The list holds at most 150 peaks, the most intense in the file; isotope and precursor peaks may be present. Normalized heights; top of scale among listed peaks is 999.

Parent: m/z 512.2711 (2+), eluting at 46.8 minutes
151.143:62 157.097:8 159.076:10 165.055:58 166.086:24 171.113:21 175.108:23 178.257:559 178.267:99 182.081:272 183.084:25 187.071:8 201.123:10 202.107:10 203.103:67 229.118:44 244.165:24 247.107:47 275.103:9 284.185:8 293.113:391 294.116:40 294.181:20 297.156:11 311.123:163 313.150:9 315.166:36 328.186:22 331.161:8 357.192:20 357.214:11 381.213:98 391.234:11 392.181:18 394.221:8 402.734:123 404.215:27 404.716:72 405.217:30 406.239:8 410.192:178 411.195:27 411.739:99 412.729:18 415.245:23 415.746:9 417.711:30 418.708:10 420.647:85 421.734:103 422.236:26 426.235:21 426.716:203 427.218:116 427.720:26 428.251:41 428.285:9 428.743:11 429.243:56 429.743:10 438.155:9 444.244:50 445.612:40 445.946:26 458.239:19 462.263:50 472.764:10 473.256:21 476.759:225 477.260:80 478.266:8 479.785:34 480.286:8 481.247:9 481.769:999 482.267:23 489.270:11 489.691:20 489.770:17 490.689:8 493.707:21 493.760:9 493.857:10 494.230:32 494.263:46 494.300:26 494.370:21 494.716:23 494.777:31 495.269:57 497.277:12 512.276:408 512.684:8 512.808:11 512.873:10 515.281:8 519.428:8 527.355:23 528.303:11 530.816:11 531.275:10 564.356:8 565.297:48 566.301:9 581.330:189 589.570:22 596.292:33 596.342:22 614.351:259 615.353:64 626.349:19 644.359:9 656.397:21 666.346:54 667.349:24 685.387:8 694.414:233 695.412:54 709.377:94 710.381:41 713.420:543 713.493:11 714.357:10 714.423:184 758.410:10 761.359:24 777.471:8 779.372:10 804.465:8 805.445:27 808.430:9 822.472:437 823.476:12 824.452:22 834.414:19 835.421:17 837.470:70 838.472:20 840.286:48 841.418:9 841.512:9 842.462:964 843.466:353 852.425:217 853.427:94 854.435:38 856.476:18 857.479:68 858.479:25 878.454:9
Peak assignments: b8 842.46 | b7 713.42 | y2-H2O 293.11 | b8 isotope 843.47 | y1 182.08 | b6 614.35 | b7 isotope 714.42 | y3 410.19 | y2 311.12 | b8++ 421.73 | y6 709.38 | y7 837.47 | b6 isotope 615.35 | b4 428.25 | y6 isotope 710.38 | y2-H2O isotope 294.12 | b3 315.17 | y5 596.29 | y3 isotope 411.20 | b8++ isotope 422.24 | y1 isotope 183.08 | int VVE 328.19 | b6-H2O 596.34 | b8-H2O 824.45 | y7 isotope 838.47 | b8-H2O++ 412.73 | y3-H2O 392.18 | b7++ 357.21 | b3-H2O 297.16 | a2 159.08 | int KLSV 428.29 | b2 187.07 | b5 515.28
Suggested sequence: DAKLSVVEY
Reliability: 99%
Runners-up: n/a
Modified residues: none; Monoisotopic mass: 1022.5284 Da; Precursor error: -0.8 ppm; Matched intensity: 39%; Bond coverage: 7 of 8; Organism: Homo sapiens; Precursor neutral mass: 1022.528 Da; Stretches of unproven order: D1-A2
Apparently also in the isolation window: TTQLSLSFK/2 at m/z 512.79, with b2 203.10 | y2 294.18 | b3 331.16 | y3 381.21 | b4 444.24 | y4 494.30 | b5 531.28 | y5 581.33 | b6 644.36 | y6 694.41 | y7 822.47

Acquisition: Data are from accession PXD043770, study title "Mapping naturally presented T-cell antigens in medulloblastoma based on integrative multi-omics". Species: Homo sapiens. Sample details: material: brain tumor tissue; clinical group: medulloblastoma; extract: HLA class I immunoprecipitation (W6/32). Enzyme field: none; sample not digested. Mass spectrometer Orbitrap Fusion Lumos, fragmentation CID.